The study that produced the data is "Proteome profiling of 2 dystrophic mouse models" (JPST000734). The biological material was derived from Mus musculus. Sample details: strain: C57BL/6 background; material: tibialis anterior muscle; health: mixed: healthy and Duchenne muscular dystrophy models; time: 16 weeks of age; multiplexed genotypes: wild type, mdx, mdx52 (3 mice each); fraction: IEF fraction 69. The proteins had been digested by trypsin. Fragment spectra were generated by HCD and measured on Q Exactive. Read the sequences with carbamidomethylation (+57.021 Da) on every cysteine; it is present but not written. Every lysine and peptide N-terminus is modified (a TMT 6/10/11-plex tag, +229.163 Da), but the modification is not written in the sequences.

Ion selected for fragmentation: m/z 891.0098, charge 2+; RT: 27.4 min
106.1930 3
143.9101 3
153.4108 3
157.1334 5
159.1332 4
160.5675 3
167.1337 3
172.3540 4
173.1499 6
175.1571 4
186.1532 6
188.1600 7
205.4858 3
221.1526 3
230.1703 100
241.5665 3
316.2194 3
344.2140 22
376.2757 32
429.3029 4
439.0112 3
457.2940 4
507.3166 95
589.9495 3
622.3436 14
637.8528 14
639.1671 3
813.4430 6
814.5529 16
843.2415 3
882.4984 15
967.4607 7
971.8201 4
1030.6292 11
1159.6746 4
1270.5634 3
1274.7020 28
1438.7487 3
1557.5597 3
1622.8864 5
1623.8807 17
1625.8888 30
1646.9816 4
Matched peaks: 230.1703 intact tag, 507.3166 y2+, 376.2757 y1+, 1274.7020 b7+, 344.2140 b1+, 814.5529 b3+, 882.4984 precursor-NH3++, 622.3436 y3+, 637.8528 b7++, 1030.6292 b5+, 967.4607 y6+, 457.2940 b2+, 429.3029 a2+, 1159.6746 b6+, 316.2194 a1+
Plausible peptides:
1) NLKSEEDMK (prob. 0.99)
Mods: only the fixed ones
Molecular formula: C68[13C]12H136N15[15N]3O24S
Calculated mass: 1780.0009 Da
Protein: Myoglobin (Mb, P04247)
Protein positions: 49-57
Measured neutral mass: 1780.005 Da
Order taken from the database: S4-E5